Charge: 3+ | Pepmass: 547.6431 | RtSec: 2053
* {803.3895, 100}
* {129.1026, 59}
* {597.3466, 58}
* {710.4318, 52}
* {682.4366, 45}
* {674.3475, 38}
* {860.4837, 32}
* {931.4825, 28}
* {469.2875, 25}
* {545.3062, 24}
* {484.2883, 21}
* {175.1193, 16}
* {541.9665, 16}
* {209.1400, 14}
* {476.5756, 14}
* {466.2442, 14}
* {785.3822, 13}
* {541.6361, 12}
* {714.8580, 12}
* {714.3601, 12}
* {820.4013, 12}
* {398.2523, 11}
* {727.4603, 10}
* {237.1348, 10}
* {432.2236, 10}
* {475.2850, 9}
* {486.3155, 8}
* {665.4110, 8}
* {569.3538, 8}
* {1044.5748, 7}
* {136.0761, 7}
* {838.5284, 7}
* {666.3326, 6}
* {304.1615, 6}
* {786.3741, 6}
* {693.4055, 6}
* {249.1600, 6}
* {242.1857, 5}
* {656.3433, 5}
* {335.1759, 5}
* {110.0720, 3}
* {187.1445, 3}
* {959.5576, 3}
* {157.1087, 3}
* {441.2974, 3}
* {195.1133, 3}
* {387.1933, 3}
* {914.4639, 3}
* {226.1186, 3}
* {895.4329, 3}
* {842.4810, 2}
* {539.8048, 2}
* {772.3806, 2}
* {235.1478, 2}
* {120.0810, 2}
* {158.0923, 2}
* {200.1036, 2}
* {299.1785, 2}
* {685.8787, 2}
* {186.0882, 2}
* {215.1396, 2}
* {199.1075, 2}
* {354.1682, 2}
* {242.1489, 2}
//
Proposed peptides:
#1 RQIAQLKEELQER (prob. 99%)
Molecular formula: C69H121N23O23
Monoisotopic mass: 1639.9006 Da
Backbone bonds with an ion: 10 of 12
Source protein: Chondroitin sulfate N-acetylgalactosaminyltransferase 1 (CSGALNACT1, Q8TDX6)
Precursor neutral mass: 1639.907 Da
Stretches of unproven order: R1-I3
Peak identities:
175.1193 → y1+
304.1615 → y2+
432.2236 → y3+
545.3062 → y4+
674.3475 → y5+
803.3895 → y6+
931.4825 → y7+
466.2442 → y7++
1044.5748 → y8+
398.2523 → b3+
469.2875 → b4+
235.1478 → b4++
597.3466 → b5+
299.1785 → b5++
710.4318 → b6+
838.5284 → b7+
484.2883 → b8++
157.1087 → y1-H2O+
158.0923 → y1-NH3+
656.3433 → y5-H2O+
785.3822 → y6-H2O+
786.3741 → y6-NH3+
914.4639 → y7-NH3+
693.4055 → b6-NH3+
475.2850 → b8-H2O++
539.8048 → b9-H2O++
569.3538 → a5+
682.4366 → a6+
541.6361 → precursor-H2O+++
541.9665 → precursor-NH3+++
200.1036 → int AQ
242.1489 → int QI
242.1857 → int LK

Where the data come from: Organism of origin: Homo sapiens. The enzyme used for digestion was trypsin. The fragments were produced by HCD.